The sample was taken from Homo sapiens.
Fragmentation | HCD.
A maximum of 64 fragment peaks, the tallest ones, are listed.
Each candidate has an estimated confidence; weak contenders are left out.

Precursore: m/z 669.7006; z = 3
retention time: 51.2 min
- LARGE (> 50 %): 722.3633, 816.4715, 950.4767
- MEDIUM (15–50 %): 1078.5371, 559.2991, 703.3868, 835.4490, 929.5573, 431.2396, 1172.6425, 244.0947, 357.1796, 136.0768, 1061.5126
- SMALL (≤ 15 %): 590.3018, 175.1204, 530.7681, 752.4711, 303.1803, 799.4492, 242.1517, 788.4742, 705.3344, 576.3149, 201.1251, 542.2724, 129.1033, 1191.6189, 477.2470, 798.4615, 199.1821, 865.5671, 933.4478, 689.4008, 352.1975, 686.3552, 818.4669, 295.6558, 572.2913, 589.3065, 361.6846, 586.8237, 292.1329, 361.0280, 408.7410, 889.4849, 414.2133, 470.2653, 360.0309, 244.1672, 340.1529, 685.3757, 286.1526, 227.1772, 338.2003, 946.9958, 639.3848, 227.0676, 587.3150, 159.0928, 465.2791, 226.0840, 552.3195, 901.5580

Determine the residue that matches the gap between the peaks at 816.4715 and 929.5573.
Peak-to-peak difference 113.0858; matches leucine or isoleucine (L/I), residue mass 113.0841.

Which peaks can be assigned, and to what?
y1 = 175.12, y2 = 303.18, y3 = 431.24, y4 = 559.30, y5 = 722.36, y5(2+) = 361.68, y6 = 835.45, y7 = 950.48, y8 = 1078.54, y9 = 1191.62, b5 = 590.30, b5(2+) = 295.66, b6 = 703.39, b6(2+) = 352.20, b7 = 816.47, b7(2+) = 408.74, b8 = 929.56, b8(2+) = 465.28, b10 = 1172.64, b10(2+) = 586.82, y2-17 = 286.15, y3-17 = 414.21, y4-17 = 542.27, y5-17 = 705.33, y7-17 = 933.45, y8-17 = 1061.51, y8-18(2+) = 530.77, y9-18(2+) = 587.32, b5-18 = 572.29, b6-64 = 639.38, b6-18 = 685.38, b6-17 = 686.36, b7-64 = 752.47, b7-18 = 798.46, b7-17 = 799.45, a7 = 788.47, a8 = 901.56, internal LL-28 = 199.18, internal LL = 227.18, internal IQ = 242.15, internal QD = 244.09, internal YQ = 292.13, internal IQD = 357.18, internal LIQD = 470.27, imm. Y = 136.08

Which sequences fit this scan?
KVM(ox)NTLLIQDIYQQQR
Est. probability: 99%

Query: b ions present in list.
b5, b6, b7, b8 and b10.

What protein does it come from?
Interactor protein for cytohesin exchange factors 1 (IPCEF1, Q8WWN9), residues 394 to 409 (other genes whose proteins hold it: 1).